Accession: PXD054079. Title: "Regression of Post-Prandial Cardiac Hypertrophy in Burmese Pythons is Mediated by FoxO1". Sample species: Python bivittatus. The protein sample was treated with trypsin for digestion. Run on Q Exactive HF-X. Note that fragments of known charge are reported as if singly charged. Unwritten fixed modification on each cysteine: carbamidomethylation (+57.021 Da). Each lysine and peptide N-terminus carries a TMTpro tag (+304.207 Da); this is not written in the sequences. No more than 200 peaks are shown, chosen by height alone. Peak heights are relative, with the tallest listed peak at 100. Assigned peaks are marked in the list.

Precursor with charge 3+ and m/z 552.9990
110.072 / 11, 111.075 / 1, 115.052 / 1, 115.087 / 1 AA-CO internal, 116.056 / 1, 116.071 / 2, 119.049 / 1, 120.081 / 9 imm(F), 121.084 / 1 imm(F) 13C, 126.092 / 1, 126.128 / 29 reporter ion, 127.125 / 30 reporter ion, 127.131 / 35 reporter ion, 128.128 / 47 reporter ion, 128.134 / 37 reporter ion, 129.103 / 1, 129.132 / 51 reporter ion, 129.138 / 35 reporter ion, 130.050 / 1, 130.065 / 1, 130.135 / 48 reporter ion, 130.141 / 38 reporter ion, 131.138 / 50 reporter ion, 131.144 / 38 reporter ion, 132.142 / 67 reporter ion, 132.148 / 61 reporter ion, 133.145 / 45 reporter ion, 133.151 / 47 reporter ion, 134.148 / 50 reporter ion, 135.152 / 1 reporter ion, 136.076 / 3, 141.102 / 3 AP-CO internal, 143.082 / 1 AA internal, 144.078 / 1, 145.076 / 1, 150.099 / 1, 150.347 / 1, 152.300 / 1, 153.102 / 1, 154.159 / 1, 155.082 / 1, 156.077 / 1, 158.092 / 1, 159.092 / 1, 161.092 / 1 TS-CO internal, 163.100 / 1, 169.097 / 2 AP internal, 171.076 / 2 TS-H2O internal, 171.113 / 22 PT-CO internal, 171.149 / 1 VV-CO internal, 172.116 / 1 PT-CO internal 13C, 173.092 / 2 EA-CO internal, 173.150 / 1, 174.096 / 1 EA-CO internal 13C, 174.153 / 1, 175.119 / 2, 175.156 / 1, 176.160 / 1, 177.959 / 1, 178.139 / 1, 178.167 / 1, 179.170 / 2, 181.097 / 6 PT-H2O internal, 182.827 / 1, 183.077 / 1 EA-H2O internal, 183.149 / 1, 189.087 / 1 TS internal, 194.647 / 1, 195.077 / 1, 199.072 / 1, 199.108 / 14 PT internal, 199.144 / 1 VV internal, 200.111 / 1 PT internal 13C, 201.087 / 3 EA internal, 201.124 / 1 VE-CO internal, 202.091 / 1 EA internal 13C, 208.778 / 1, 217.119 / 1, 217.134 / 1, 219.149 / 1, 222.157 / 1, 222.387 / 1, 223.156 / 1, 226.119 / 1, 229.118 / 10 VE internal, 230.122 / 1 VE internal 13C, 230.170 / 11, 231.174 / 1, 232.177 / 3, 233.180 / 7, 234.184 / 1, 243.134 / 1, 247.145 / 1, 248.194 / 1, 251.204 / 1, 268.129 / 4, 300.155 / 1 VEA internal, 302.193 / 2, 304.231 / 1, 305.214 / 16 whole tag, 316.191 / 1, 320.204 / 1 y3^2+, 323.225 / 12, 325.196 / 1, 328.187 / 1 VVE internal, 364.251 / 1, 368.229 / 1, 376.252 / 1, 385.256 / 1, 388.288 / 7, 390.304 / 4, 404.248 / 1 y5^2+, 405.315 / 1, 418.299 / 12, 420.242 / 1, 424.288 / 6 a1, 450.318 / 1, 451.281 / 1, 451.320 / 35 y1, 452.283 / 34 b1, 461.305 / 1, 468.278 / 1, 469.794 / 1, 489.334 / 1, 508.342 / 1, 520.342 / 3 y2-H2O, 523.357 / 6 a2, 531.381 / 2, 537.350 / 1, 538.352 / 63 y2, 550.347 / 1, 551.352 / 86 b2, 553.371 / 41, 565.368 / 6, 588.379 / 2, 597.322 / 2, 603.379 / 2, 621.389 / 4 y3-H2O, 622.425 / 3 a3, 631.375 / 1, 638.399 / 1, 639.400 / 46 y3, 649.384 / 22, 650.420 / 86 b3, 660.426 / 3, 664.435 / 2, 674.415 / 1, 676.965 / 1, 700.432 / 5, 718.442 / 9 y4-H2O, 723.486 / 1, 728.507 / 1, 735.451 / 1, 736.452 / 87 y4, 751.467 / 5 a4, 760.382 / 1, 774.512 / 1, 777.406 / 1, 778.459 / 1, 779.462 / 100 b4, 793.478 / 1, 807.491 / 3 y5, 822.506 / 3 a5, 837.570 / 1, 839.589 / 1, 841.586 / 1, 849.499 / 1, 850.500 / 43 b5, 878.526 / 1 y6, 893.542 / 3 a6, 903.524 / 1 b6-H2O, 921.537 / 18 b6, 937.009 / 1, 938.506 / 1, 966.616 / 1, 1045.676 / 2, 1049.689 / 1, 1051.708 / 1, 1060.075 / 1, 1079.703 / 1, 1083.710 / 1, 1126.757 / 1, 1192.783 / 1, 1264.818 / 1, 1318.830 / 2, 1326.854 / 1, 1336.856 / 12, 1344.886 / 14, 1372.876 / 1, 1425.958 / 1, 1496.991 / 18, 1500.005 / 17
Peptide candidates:
1) FVVEAAPTSK | firm
Chemical formula: C64[13C]14H127N13[15N]4O21 | Monoisotopic mass: 1655.9744 Da | Precursor mass error: +0.5 ppm | Matched intensity: 83% | Bonds covered: 9 of 9 | Protein match: Synaptopodin 2-like protein (SYNPO2L, A0A9F2WL63) | Organism: Python bivittatus | Order not fixed by the main ion series: none